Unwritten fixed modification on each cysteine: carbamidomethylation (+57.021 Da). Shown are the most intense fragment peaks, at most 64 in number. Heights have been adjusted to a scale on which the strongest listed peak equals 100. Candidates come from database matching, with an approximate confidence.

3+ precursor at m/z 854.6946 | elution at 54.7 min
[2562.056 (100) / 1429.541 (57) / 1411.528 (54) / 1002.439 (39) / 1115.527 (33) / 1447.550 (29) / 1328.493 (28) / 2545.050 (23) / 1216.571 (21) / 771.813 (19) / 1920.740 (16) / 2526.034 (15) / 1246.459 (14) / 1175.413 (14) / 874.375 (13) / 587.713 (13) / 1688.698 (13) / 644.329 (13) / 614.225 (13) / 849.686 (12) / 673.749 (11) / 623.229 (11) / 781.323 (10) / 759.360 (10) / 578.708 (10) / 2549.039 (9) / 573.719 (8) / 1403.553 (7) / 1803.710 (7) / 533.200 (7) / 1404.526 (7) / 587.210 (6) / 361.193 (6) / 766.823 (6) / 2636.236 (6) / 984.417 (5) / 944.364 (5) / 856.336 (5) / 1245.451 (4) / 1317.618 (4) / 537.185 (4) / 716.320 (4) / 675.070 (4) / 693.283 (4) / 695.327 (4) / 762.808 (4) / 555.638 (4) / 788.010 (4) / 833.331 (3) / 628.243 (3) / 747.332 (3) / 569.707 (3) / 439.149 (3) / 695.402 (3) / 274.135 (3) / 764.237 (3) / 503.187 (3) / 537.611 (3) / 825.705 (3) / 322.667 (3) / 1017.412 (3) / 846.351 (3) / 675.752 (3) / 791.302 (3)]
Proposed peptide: DSHYEHGSCTATTLQDDPWWR [99%]
Calculated monoisotopic mass: 2561.0666 Da
Measured neutral mass: 2561.062 Da
Residues whose order the peaks leave open: D1-Y4, E5-C9, P18-W19, W20-R21
Marked peaks: 2562.056 [precursor], 1429.541 [b13-H2O], 1002.439 [y7], 1115.527 [y8], 1447.550 [b13], 1328.493 [b12-H2O], 1216.571 [y9], 771.813 [b14-H2O²⁺], 874.375 [y6], 587.713 [b10²⁺], 1688.698 [b15], 644.329 [y4], 614.225 [b5-H2O], 673.749 [b12²⁺], 623.229 [b11²⁺], 759.360 [y5], 578.708 [b10-H2O²⁺], 1803.710 [b16], 361.193 [y2], 984.417 [y7-H2O], 1245.451 [b11], 1317.618 [y10], 537.185 [b9²⁺], 503.187 [b4], 322.667 [y4²⁺]

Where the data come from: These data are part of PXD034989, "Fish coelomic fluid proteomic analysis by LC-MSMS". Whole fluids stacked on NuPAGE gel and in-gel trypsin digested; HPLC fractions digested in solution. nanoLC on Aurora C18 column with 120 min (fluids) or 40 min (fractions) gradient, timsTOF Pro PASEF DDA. Enzyme used for proteolysis: trypsin. The data come from timsTOF Pro.